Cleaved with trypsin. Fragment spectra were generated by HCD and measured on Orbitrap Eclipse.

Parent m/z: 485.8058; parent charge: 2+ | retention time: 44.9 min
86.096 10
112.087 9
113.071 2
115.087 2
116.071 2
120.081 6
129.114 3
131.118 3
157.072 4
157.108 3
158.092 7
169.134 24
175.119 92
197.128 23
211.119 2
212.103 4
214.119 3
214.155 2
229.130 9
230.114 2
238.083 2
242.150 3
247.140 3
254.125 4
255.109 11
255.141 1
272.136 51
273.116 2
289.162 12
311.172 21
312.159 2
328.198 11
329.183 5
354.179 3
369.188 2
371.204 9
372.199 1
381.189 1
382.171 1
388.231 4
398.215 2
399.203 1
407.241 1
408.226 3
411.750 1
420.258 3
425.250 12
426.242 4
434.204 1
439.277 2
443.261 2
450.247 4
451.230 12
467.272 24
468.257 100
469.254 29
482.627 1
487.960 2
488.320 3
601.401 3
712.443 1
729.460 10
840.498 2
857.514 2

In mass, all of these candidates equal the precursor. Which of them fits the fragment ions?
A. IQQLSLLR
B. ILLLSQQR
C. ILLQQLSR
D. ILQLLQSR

A. Matched ions (b and y): 6 for A, 2 for B, 2 for C and 2 for D.

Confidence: near certain, 99%
Interpreted peaks: 86.096 [Imm-L/I]; 112.087 [Imm-R-NH3]; 129.114 [Imm-R]; 157.108 [y1-H2O]; 158.092 [y1-NH3]; 175.119 [y1]; 214.155 [a2]; 242.150 [b2]; 311.172 [internal QLS-H2O]; 329.183 [internal QLS]; 420.258 [y7-H2O^2+]; 488.320 [y4]; 601.401 [y5]; 712.443 [y6-NH3]; 729.460 [y6]; 840.498 [y7-NH3]; 857.514 [y7]